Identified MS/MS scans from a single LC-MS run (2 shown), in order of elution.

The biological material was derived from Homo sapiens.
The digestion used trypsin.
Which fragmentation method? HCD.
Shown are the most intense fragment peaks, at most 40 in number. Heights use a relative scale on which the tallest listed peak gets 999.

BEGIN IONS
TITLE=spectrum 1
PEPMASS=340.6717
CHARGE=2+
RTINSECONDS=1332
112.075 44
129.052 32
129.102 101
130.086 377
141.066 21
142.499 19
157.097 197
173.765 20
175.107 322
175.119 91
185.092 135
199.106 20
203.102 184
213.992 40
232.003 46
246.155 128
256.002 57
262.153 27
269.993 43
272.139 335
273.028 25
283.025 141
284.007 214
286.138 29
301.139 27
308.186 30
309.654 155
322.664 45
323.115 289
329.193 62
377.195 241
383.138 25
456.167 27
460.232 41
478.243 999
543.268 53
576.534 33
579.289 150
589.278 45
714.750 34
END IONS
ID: TTTMAR
ID confidence: firm, 99%
Peak identities:
175.107  a_2
175.119  y_1
185.092  b_2-18
203.102  b_2
246.155  y_2
286.138  b_3-18
377.195  y_3
460.232  y_4-18
478.243  y_4
579.289  y_5

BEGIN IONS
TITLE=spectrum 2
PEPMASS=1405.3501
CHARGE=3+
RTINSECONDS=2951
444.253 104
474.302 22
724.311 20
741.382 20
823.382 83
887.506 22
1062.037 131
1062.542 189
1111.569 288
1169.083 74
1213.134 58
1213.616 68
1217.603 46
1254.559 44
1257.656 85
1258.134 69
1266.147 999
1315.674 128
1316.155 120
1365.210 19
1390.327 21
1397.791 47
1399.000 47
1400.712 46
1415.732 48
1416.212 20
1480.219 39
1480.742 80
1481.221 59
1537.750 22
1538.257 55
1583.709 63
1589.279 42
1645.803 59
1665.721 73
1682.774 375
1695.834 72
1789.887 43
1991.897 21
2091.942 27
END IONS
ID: KSEEYSVTNTDETVVPPDVPSYLSSQGTLSDRQETVVR selected as M+1
ID confidence: good, 90%
Peak identities:
444.253  y_7(2+)
474.302  y_4
724.311  b_6
823.382  b_7
887.506  y_7
1062.037  y_19(2+)
1062.542  y_19(2+) iso1
1111.569  y_20(2+)
1169.083  y_21(2+)
1217.603  y_22(2+)
1254.559  b_11
1266.147  y_23(2+)
1315.674  y_24(2+)
1365.210  y_25(2+)
1399.000  parent-18(3+)
1415.732  y_26(2+)
1537.750  y_28(2+)
1538.257  y_28(2+) iso1
1583.709  b_14
1645.803  y_15-17
1665.721  b_15-17
1682.774  b_15
1695.834  y_31(2+)
1991.897  b_18